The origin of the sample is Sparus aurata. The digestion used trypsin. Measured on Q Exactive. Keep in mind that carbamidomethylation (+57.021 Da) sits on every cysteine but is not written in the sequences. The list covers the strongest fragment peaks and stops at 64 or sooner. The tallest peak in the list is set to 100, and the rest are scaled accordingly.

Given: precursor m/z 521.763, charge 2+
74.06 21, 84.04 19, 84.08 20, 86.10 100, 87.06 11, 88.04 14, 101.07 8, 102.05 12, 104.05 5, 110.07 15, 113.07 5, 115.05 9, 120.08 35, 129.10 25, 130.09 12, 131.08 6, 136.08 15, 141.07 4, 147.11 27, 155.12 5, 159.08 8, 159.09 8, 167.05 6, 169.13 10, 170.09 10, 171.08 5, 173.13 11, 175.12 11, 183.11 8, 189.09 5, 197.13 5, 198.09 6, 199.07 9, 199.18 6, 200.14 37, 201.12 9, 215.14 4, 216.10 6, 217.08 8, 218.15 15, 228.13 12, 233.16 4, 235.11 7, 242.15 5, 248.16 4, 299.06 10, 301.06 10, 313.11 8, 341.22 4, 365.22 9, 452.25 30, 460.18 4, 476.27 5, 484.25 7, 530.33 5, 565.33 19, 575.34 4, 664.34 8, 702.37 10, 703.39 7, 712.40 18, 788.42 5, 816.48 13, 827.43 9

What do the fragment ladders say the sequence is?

A neutral mass of 1041.511 Da follows from the precursor at m/z 521.763 with charge 2+.

y-ion series, C-terminus onward, starting at 19.018 (water plus a proton):
y1 147.11: +128.09 = K
y2 218.15: +71.04 = A
y3 365.22: +147.07 = F
y4 452.25: +87.03 = S
y5 565.33: +113.08 = L/I
y6 712.40: +147.07 = F
y7 827.43: +115.03 = D
Delta mass, final y ion to intact peptide (MH+): 215.09 = a gap that could be N + T, or Q + S

b ions read from the N-terminal end; the starting point is a proton (1.007):
b ion 115.05: +114.04 = a gap consistent with N, or G + G
b ion 216.10: +101.05 = T

Result: [114.04 Da]TDFLSFAK, incomplete where a mass is shown. Leu and Ile weigh the same, so both are written L.

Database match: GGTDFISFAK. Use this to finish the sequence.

114.04 Da is GG, whose residues add up to 114.043.
Calculated mass 1041.513 Da; observed 1041.511 Da.

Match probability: 0.99
Peak annotations: imm L/I at 86.10, y2-H2O at 200.14, imm F at 120.08, y4 at 452.25, y1 at 147.11, y1-H2O at 129.10, imm T at 74.06, imm K-NH3 at 84.08, y5 at 565.33, y6 at 712.40, y2 at 218.15, imm D at 88.04, y1-NH3 at 130.09, a2 at 87.06, y2-NH3 at 201.12, y7 at 827.43, int. TD-H2O at 199.07, b2 at 115.05, y3 at 365.22, int. GT at 159.08, b4-H2O at 313.11, int. TD at 217.08, y9-H2O^2+ at 484.25, int. SF at 235.11, int. GT-CO at 131.08, b3 at 216.10, b3-H2O at 198.09, int. TD-CO at 189.09, b5-H2O at 460.18, int. GT-H2O at 141.07
Looks chimeric with: NLLQVDLTK/2 at m/z 522.31, with b2 at 228.13, y2 at 248.16, b3 at 341.22, y4 at 476.27, y5 at 575.34, y6 at 703.39, y7 at 816.48